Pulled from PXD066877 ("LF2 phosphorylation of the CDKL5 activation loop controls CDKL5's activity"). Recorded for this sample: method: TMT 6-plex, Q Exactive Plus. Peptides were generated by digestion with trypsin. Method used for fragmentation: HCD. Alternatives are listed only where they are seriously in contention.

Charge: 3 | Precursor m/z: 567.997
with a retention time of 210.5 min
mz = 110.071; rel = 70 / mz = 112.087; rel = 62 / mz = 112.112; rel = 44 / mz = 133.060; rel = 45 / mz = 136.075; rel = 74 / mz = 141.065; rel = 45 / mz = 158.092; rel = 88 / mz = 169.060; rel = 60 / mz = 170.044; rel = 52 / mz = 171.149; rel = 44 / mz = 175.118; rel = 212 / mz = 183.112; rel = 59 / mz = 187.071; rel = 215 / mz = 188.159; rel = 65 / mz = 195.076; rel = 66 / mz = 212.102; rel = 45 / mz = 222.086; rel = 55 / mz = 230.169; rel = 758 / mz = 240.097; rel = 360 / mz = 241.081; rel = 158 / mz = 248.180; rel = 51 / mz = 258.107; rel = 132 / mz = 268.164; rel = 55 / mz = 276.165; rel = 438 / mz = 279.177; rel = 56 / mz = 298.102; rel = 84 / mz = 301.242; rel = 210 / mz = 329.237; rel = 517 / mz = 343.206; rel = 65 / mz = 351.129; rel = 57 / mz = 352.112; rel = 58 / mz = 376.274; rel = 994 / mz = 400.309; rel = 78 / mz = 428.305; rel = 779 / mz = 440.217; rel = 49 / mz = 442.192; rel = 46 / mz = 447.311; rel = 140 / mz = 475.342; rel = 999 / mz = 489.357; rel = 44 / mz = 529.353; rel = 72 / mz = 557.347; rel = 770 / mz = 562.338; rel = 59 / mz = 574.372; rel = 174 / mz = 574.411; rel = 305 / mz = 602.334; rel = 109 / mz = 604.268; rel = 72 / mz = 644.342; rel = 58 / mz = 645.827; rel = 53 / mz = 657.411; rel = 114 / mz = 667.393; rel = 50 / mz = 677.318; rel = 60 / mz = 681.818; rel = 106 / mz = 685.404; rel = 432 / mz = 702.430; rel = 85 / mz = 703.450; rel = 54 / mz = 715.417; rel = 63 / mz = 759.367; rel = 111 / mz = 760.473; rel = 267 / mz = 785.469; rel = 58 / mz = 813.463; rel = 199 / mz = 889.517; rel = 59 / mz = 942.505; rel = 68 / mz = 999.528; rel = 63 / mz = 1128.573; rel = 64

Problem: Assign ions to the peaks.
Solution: y1 +K(tmt) = 376.274; y2 +V = 475.342; y3 +V = 574.411; y4 +E = 703.450; y5 +G = 760.473; y6 +E = 889.517; b1 +(tmt)-V = 329.237; b2 +V = 428.305; b3 +E = 557.347; b4 +Q = 685.404; b5 +Q = 813.463; b6 +E = 942.505; b7 +G = 999.528; b8 +E = 1128.573; b4-H2O = 667.393; a1 = 301.242; a2 = 400.309; a3 = 529.353; a4 = 657.411; a5 = 785.469; internal EG-H2O = 169.060; internal EG = 187.071; internal EQ-H2O = 240.097; internal EQ = 258.107; intact tag = 230.169

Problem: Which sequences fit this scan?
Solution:
  (tmt)-VVEQQEGEVVK(tmt) [near certain, 99%]

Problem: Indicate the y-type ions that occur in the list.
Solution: y1, y2, y3, y4, y5 and y6.